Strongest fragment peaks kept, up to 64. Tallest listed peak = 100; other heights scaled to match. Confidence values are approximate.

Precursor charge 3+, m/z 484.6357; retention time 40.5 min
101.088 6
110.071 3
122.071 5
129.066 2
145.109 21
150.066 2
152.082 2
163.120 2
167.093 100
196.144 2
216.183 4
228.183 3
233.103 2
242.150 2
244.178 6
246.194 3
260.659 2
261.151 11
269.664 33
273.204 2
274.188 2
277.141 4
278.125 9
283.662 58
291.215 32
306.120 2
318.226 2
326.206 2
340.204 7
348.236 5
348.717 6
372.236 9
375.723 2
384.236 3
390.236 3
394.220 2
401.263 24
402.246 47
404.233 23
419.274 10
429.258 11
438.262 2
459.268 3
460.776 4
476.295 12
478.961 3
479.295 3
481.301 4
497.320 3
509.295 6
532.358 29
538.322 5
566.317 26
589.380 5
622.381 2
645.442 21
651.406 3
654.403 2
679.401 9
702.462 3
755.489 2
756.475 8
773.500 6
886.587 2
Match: [iTRAQ4plex]-VQH[Carbamidomethyl]IQLLQK[iTRAQ4plex]
Chance of being right: 0.75
Precursor neutral mass: 1450.885 Da
Annotation:
110.071  H immonium
145.109  whole tag
216.183  a1
242.150  internal-IQ
244.178  b1
273.204  y1-H2O
274.188  y1-NH3
283.662  b3++
291.215  y1
340.204  b4++
372.236  b2
401.263  y2-H2O
402.246  y2-NH3
404.233  b5++
419.274  y2
460.776  b6++
478.961  prec-NH3+++
479.295  prec-NH3+++ M+1
532.358  y3
538.322  a3
566.317  b3
645.442  y4
651.406  a4
679.401  b4
756.475  y5-NH3
773.500  y5
886.587  y6

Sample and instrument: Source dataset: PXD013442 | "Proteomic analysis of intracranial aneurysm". Sampled organism(s): Homo sapiens. The sample: material: brain vessel tissue; groups in itraq mix: control and three intracranial aneurysm subgroups (pooled). Proteins were digested with trypsin. Spectra were recorded on LTQ Orbitrap using HCD fragmentation.